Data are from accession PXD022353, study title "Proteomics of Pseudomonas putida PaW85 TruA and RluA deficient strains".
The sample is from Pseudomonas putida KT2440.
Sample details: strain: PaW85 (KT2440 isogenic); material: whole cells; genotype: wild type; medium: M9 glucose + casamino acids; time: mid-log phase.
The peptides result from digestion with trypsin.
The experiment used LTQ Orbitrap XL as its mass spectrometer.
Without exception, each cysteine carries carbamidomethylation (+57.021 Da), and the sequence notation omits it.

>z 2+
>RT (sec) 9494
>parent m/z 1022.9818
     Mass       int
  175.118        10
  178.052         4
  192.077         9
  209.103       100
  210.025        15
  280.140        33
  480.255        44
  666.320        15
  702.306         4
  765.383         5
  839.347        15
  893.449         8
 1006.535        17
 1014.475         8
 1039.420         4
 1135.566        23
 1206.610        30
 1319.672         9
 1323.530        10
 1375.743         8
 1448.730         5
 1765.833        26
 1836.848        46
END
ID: AHASDDELAELQVADFGTR, 99%
Monoisotopic mass: 2043.9498 Da
Precursor error: -0.3 ppm
Cleavages seen: 12 of 18
Source protein: Nicotinate phosphoribosyltransferase (pncB, Q88DF7)
Order taken from the database: A1-H2, S4-D6, A14-D15, F16-T18
Explained peaks: 209.103 b2, 1836.848 y17, 480.255 y4, 280.140 b3, 1206.610 y11, 1765.833 y16, 1135.566 y10, 1006.535 y9, 666.320 y6, 839.347 b8, 175.118 y1, 1319.672 y12, 893.449 y8, 1014.475 precursor-NH3(2+), 765.383 y7, 1448.730 y13, 1039.420 b10